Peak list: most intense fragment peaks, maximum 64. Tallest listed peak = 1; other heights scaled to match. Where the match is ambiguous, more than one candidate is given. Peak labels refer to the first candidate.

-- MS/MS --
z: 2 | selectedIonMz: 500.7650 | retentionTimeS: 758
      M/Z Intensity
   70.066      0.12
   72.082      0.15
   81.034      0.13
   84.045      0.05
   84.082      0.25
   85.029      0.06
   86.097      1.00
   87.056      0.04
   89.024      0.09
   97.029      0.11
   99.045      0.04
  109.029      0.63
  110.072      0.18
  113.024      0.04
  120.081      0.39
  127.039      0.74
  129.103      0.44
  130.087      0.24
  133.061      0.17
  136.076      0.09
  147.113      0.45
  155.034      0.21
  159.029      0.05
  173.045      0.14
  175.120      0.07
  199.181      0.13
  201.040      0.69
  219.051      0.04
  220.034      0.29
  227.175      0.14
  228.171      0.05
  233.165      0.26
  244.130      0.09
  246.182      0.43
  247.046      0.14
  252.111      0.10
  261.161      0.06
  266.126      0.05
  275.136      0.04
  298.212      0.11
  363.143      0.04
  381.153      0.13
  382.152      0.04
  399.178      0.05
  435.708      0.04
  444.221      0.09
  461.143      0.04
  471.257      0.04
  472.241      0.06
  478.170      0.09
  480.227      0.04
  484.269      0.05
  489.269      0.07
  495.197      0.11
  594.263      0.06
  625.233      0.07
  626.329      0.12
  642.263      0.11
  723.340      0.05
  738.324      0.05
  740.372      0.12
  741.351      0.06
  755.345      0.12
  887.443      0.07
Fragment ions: [(147.113, "y1 +K"), (246.182, "y2 +V"), (489.269, "y4 +QD"), (626.329, "y5 +H"), (740.372, "y6 +N"), (887.443, "y7 +F"), (444.221, "y7(2+)"), (261.161, "b2 +IF"), (755.345, "b6"), (129.103, "y1-H2O"), (130.087, "y1-NH3"), (228.171, "y2-H2O"), (471.257, "y4-H2O"), (472.241, "y4-NH3"), (723.340, "y6-NH3"), (435.708, "y7-NH3(2+)"), (738.324, "b6-NH3"), (233.165, "a2"), (381.153, "internal HQD"), (399.178, "internal FNH"), (495.197, "internal NHQD"), (72.082, "imm V"), (84.045, "imm Q-NH3"), (84.082, "imm K-NH3"), (86.097, "imm L/I"), (87.056, "imm N"), (110.072, "imm H"), (120.081, "imm F")]
Rank 1: IFNHQDVK, probability 99%
PTMs: none
Formula: C45H69N13O13
Calculated monoisotopic mass: 999.5138 Da
Error: +1.7 ppm
Intensity explained: 50%
Backbone bonds with an ion: 6 of 7
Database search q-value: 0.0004
From protein: HECT-type E3 ubiquitin transferase (PF3D7_0826100, Q8IB94)
Residues: 3072-3079
Taxon: Plasmodium falciparum
Residues the ladder does not order: Q5-D6

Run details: The sample analysed here came from Plasmodium falciparum 3D7. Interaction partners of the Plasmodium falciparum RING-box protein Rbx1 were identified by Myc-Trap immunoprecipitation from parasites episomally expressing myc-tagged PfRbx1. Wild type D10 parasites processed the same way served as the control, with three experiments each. Parasite lysates (NP-40) immunoprecipitated with Myc-Trap beads; eluates stacked on SDS-PAGE, in-gel trypsin digestion; LC-MS/MS on Q Exactive HF with HCD fragmentation. Proteolysis: trypsin. Note that the data were acquired on Q Exactive HF with HCD fragmentation.